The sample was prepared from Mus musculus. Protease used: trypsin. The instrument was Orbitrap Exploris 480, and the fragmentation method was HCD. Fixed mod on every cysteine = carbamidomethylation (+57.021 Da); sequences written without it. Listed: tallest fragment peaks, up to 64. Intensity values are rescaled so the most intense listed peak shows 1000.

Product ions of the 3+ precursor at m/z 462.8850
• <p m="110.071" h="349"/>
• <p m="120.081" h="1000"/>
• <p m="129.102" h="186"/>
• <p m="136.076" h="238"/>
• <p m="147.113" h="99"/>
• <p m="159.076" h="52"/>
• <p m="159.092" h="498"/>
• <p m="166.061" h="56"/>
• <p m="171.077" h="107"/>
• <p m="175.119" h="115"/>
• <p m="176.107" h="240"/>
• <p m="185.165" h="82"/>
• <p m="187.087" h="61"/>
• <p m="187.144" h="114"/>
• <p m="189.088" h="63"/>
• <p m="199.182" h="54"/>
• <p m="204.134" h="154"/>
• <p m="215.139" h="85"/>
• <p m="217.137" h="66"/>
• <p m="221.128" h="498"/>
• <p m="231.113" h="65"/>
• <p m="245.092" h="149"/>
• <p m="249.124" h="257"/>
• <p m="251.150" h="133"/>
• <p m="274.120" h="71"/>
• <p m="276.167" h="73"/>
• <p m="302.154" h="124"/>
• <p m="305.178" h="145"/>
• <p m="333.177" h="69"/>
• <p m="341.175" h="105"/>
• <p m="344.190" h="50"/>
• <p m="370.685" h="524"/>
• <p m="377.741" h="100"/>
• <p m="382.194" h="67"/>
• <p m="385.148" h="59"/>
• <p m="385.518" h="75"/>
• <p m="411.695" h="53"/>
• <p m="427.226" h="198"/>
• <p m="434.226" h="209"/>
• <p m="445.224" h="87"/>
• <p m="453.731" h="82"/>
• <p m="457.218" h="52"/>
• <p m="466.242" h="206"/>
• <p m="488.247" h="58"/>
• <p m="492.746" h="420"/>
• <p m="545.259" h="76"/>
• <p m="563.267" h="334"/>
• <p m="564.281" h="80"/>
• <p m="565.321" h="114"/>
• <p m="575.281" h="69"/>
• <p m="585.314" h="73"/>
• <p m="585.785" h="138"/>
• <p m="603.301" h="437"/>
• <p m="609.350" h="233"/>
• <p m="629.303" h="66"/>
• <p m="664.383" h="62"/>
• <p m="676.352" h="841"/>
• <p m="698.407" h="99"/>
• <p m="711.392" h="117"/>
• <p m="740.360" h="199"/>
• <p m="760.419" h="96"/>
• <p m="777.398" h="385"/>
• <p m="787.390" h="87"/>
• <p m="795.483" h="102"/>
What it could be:
  ESWMLHHSGFR (99%)
PTMs: none; Molecular formula: C62H87N19O16S; Calculated mass: 1385.6299 Da; Precursor error: +2.4 ppm; Cleavages seen: 8 of 10; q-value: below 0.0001; Protein's organism: Mus musculus; Measured neutral mass: 1385.633 Da
Explained peaks: 120.08 [imm(F)], 370.69 [y6++], 159.09 [imm(W)], 603.30 [y5], 492.75 [y8++], 110.07 [imm(H)], 466.24 [y4], 740.36 [y6], 427.23 [y7++], 585.79 [y9++], 302.15 [y5++], 175.12 [y1], 382.19 [int MLH], 629.30 [y10++], 189.09 [a2], 385.15 [b3-H2O]